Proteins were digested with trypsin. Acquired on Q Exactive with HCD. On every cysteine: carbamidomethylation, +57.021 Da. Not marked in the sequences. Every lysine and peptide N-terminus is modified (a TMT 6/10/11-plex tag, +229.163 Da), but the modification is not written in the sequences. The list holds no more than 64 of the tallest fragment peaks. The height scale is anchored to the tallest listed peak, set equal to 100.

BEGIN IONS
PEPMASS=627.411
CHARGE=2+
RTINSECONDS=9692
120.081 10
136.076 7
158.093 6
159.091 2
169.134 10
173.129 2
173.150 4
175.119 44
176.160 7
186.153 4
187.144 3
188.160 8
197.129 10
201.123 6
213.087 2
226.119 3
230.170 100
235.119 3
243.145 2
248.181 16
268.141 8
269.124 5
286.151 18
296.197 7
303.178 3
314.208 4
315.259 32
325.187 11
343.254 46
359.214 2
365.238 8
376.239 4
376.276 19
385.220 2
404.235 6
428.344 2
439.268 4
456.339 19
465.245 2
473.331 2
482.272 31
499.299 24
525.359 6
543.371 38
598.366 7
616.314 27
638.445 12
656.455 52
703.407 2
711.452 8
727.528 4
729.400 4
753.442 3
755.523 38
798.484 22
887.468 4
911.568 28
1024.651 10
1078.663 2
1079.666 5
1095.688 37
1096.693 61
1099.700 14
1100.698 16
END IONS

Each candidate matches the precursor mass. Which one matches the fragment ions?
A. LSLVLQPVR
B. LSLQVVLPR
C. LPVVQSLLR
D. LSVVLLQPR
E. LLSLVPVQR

Candidate E: LLSLVPVQR.

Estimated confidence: high
Fragment ions: y1-NH3 158.093, internal VP-CO 169.134, internal LS-CO 173.129, y1 175.119, internal VP 197.129, internal LS 201.123, cleaved tag 230.170, y2-NH3 286.151, internal VPV 296.197, y2 303.178, internal LSL 314.208, a1 315.259, internal PVQ 325.187, b1 343.254, y3-NH3 385.220, a2 428.344, b2 456.339, y4-NH3 482.272, y4 499.299, b3-H2O 525.359, b3 543.371, y5 598.366, b4-H2O 638.445, b4 656.455, y6 711.452, a5 727.528, b5 755.523, y7 798.484, y8 911.568